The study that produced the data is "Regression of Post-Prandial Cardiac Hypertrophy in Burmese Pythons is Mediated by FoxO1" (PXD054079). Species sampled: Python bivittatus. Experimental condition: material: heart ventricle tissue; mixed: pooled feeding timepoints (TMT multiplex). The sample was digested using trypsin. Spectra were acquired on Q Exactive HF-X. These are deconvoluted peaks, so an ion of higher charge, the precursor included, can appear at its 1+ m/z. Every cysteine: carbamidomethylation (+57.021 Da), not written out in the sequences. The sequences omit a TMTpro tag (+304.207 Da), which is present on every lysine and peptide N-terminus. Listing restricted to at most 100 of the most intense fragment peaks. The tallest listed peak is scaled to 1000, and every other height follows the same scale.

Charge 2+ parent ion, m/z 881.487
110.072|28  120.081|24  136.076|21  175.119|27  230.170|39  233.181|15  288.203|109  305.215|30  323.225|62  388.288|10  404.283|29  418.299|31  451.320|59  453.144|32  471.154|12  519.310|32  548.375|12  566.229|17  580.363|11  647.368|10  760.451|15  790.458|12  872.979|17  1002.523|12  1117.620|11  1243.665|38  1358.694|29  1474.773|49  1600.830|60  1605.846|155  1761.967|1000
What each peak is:
175.119	y1 +R
288.203	y2 +L
1002.523	y8
1243.665	y10 +QL
1358.694	y11 +D
404.283	b1 +V
519.310	b2 +D
647.368	b3 +Q
760.451	b4 +L
1117.620	b7 +TQQ
1474.773	b10 +LED
872.979	p-17(2+)
1761.967	p
305.215	tag ion
Leading candidate: VDQLTQQLEDLR
Assignment confidence: 99%
Other possibilities: -
Mods: only the fixed ones
Chemical formula: C69[13C]7H129N19[15N]2O26
Calculated mass: 1760.9593 Da
Share of listed intensity explained: 70%
Bonds covered: 7 of 11
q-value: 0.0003
Species: Python bivittatus
Stretches of unproven order: T5-Q7, L8-D10